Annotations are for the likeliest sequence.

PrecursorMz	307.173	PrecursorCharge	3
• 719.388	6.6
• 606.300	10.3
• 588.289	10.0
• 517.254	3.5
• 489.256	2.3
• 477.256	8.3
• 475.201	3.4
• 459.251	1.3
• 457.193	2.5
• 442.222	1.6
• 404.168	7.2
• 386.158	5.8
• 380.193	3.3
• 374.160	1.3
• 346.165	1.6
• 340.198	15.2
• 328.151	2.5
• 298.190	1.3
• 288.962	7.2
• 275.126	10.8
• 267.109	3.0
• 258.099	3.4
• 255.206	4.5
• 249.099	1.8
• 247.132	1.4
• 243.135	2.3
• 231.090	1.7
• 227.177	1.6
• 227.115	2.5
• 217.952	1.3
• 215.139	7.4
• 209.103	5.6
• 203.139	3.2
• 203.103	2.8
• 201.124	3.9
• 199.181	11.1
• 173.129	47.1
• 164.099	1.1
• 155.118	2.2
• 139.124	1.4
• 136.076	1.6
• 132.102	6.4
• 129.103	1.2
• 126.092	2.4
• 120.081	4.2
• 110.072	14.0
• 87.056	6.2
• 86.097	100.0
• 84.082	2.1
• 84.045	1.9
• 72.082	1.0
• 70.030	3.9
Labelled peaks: y1 +L at 132.102 | y2 +A at 203.139 | y3 +H at 340.198 | y4 +H at 477.256 | y5 +E at 606.300 | y6 +L at 719.388 | b2 +SL at 201.124 | y5-H2O at 588.289 | a2 at 173.129 | int. LL-CO at 199.181 | int. HA at 209.103 | int. LE-CO at 215.139 | int. LL at 227.177 | int. LE at 243.135 | int. HH-CO at 247.132 | int. EH-H2O at 249.099 | int. EH at 267.109 | int. HH at 275.126 | int. HHA at 346.165 | int. LEH at 380.193 | int. EHH-H2O at 386.158 | int. EHH at 404.168 | int. LEHH at 517.254 | imm(E-H2O) at 84.045 | imm(L/I) at 86.097 | imm(H) at 110.072
Putative IDs:
  SLLEHHAL	99%
Modifications: none
Calculated mass: 918.4923 Da
Share of listed intensity explained: 81%
Backbone bonds with an ion: 6 of 7
Protein: Coiled-coil domain-containing protein 22 (CCDC22, O60826)
Species: Homo sapiens
Order taken from the database: S1-L2

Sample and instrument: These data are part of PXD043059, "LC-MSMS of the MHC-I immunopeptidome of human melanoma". The sample analysed here came from Homo sapiens. The sample: extract: MHC class I immunoprecipitated peptides. Take into account that no protease digestion was applied to these peptides. Data were collected on orbitrap.